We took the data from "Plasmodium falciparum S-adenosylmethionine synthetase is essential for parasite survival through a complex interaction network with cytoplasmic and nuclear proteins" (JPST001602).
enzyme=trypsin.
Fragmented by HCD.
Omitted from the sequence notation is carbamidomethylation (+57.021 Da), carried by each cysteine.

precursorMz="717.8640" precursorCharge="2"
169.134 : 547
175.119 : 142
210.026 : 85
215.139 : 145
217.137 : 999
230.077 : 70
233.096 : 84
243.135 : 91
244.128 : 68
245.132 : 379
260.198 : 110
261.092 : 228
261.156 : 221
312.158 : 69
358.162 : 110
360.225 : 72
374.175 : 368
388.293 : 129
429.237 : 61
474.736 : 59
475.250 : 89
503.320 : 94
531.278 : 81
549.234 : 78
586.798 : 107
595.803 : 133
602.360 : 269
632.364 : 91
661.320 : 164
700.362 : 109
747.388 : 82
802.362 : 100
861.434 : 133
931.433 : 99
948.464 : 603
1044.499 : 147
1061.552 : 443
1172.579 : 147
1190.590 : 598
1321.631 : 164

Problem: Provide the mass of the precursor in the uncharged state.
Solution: Using (m/z − 1.00728) × 2, the mass is 1433.713 Da.

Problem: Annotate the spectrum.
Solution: 215.139 (internal EL-CO) | 217.137 (a2) | 230.077 (internal ND) | 233.096 (internal ME-CO) | 243.135 (internal EL) | 244.128 (internal DK) | 245.132 (b2) | 260.198 (y2) | 261.092 (internal ME) | 374.175 (b3) | 388.293 (y3) | 474.736 (y8++) | 503.320 (y4) | 531.278 (y9++) | 586.798 (y10-H2O++) | 595.803 (y10++) | 632.364 (y5) | 661.320 (y11++) | 747.388 (y6) | 861.434 (y7) | 931.433 (y8-NH3) | 948.464 (y8) | 1061.552 (y9) | 1172.579 (y10-H2O) | 1190.590 (y10) | 1321.631 (y11)

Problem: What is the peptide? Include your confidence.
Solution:
* IMELSNDEDKIK (0.99)

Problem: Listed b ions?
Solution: b2 and b3.

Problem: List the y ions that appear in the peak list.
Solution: y2, y3, y4, y5, y6, y7, y8, y9, y10 and y11.

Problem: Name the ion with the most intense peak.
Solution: The ion a2 accounts for m/z 217.137: the first 2 residues (IM), charge 1+, minus CO.